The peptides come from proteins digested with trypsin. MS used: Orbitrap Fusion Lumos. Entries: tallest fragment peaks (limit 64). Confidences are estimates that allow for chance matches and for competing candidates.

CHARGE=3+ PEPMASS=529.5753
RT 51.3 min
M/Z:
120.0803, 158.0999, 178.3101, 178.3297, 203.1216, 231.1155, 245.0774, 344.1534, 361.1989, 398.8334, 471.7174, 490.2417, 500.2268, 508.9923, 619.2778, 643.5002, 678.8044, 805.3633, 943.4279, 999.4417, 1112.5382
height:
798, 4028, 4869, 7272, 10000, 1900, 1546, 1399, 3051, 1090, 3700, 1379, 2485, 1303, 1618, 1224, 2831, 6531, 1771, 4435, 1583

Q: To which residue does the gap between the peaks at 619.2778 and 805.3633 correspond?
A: Difference 186.0855, in line with tryptophan (W) (residue mass 186.0793).

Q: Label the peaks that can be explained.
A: 203.12 is a2, 231.12 is b2, 245.08 is DE internal, 361.20 is y2, 471.72 is y6++, 490.24 is y3, 500.23 is y7++, 619.28 is y4, 678.80 is y10++, 805.36 is y5, 999.44 is y7, 1112.54 is y8

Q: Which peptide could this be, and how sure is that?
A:
#1 MVDELGHWEEWR: 99%

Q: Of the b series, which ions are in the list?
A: b2.

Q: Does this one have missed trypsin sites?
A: The peptide contains none.

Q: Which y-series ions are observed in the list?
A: y2, y3, y4, y5, y6, y7, y8 and y10.

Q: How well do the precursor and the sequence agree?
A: With a calculated m/z of 529.5734, the error comes to +3.6 ppm.